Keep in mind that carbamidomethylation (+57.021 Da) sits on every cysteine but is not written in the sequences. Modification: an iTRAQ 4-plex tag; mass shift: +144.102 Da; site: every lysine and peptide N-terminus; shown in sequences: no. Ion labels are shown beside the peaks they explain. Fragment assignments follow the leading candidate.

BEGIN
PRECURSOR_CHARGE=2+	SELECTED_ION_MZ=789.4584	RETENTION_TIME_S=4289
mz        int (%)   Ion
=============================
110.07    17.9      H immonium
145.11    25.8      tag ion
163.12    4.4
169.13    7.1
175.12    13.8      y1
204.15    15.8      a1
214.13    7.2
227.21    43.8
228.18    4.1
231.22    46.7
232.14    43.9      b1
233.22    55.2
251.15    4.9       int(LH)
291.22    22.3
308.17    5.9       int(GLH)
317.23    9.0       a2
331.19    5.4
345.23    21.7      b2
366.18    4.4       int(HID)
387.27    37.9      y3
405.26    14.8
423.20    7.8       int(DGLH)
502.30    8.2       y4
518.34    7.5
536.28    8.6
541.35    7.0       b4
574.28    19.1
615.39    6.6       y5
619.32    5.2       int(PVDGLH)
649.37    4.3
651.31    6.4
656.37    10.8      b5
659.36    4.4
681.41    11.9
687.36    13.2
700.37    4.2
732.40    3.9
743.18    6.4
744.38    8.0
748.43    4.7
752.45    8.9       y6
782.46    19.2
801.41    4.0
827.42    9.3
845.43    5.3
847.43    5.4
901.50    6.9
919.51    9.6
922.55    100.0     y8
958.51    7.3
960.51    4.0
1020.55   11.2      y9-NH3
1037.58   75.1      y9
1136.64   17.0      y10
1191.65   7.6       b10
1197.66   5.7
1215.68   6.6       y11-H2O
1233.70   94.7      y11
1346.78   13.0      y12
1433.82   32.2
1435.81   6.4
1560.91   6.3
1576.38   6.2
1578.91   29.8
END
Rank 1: SLPVDGLHIDLVR
Assignment confidence: 0.99
Mods: only the fixed ones; Monoisotopic mass: 1576.9059 Da; Cleavages seen: 10 of 12; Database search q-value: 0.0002; From protein: 5-methyltetrahydropteroyltriglutamate--homocysteine methyltransferase (metE, Q5F863); Location: 253-265; Precursor neutral mass: 1576.902 Da; Residues whose order the peaks leave open: G6-L7, L11-V12

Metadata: The sample comes from Neisseria gonorrhoeae. The study compares the whole-cell proteomes of three extended-spectrum cephalosporin-resistant Neisseria gonorrhoeae clinical isolates with the susceptible reference strain ATCC 49226 to explore resistance mechanisms. All four strains were labelled with iTRAQ 4plex, mixed, and fractionated by high-pH reversed-phase chromatography before low-pH nano-LC-MS/MS. Conditions of this sample: material: cells; medium: GC agar; time: 20 h growth; extract: whole-cell lysate, tryptic peptides; itraq channels: reference strain ATCC 49226 (114) and three cephalosporin-resistant clinical isolates (115, 116, 117). Protease used: trypsin. Data were collected on Q Exactive.